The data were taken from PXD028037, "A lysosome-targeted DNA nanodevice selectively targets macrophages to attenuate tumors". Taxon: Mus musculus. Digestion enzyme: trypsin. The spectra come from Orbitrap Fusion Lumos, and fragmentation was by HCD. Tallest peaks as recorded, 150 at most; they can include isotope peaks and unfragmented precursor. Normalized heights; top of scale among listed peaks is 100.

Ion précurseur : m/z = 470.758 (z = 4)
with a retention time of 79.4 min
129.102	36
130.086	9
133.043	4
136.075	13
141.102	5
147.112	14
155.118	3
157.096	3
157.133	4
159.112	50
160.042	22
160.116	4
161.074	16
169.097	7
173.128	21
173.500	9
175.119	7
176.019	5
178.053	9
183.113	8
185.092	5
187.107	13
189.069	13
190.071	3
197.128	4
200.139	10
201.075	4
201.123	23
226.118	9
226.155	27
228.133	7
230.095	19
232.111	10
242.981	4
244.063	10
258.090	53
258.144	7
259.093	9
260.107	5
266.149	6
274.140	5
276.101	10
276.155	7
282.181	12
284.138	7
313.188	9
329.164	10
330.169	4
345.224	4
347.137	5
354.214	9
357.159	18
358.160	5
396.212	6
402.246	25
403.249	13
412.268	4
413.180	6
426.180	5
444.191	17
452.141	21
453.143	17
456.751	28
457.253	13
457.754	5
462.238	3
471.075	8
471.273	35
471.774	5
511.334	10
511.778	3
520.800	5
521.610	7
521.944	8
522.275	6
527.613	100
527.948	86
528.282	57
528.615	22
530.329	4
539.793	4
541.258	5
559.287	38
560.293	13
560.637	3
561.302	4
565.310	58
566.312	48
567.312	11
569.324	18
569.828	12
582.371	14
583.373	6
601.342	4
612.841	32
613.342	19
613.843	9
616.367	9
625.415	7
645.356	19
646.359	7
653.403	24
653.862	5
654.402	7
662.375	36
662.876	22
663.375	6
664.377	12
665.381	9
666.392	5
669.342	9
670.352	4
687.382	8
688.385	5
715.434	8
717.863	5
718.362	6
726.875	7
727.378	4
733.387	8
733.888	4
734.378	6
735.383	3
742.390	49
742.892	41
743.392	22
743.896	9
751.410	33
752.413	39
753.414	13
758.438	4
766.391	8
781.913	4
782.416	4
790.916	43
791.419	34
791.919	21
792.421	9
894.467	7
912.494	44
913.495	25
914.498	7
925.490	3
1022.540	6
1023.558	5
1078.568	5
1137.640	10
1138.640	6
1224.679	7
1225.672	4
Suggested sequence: LSVPC[Carbamidomethyl]VSPKPQKPWEK [99%]
Mods: carbamidomethylation on C5
Elemental formula: C86H138N22O23S
Calculated monoisotopic mass: 1879.0026 Da
Explained intensity: 53%
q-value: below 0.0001
Organism: Mus musculus
Measured neutral mass: 1879.003 Da
Residues the ladder does not order: L1-S2, P10-Q11
Matched peaks:
129.102  y1-H2O
130.086  y1-NH3
133.043  immonium C(cam)
147.112  y1
173.128  a2
183.113  b2-H2O
201.123  b2
258.144  y2-H2O
276.155  y2
282.181  b3-H2O
313.188  int(SPK)
347.137  int(C[Carbamidomethyl]VS)
354.214  int(KPQ)
357.159  int(VPC[Carbamidomethyl])
358.160  int(VPC[Carbamidomethyl]) isotope
413.180  int(PWE)
444.191  int(SVPC[Carbamidomethyl])
456.751  y7^2+
457.253  y7^2+ isotope
457.754  y7^2+ 2nd isotope
462.238  y3
520.800  y8^2+
527.613  y13^3+
527.948  y13^3+ isotope
528.282  y13^3+ 2nd isotope
528.615  y13^3+ 3rd isotope
559.287  y4
560.293  y4 isotope
560.637  y14^3+
561.302  y4 2nd isotope
569.324  y9^2+
569.828  y9^2+ isotope
612.841  y10^2+
613.342  y10^2+ isotope
613.843  y10^2+ 2nd isotope
653.862  y11-NH3^2+
662.375  y11^2+
662.876  y11^2+ isotope
663.375  y11^2+ 2nd isotope
669.342  int(PC[Carbamidomethyl]VSPK)
687.382  y5
688.385  y5 isotope
733.387  y12-H2O^2+
733.888  y12-H2O^2+ isotope
742.390  y12^2+
742.892  y12^2+ isotope
743.392  y12^2+ 2nd isotope
743.896  y12^2+ 3rd isotope
766.391  int(PQKPWE)
781.913  y13-H2O^2+
782.416  y13-H2O^2+ isotope
790.916  y13^2+
791.419  y13^2+ isotope
791.919  y13^2+ 2nd isotope
792.421  y13^2+ 3rd isotope
912.494  y7
913.495  y7 isotope
914.498  y7 2nd isotope
1023.558  y8-NH3
1137.640  y9
1138.640  y9 isotope
1224.679  y10
1225.672  y10 isotope